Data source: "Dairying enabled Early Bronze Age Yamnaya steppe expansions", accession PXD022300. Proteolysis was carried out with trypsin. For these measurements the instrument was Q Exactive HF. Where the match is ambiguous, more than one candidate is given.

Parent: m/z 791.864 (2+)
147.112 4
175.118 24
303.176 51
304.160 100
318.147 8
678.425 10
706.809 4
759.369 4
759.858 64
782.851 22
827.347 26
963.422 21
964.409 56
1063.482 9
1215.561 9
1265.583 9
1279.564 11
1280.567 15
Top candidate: GIM[Oxidation]TTVHSYTGDQ[Deamidated]R (0.98)
PTMs: oxidation on M3 and deamidation on Q13
Elemental formula: C65H103N19O25S
Calculated mass: 1581.7093 Da
Share of listed intensity explained: 80%
Backbone bonds with an ion: 7 of 13
Explained peaks: y1 at 175.12, y2 at 304.16, y7 at 827.35, y8 at 964.41, y9 at 1063.48, y11 at 1265.58, y12(2+) at 706.81, b3 at 318.15, b12 at 1279.56, b12-CH4SO at 1215.56, precursor-CH4SO(2+) at 759.86, precursor-H2O(2+) at 782.85, b12 isotope at 1280.57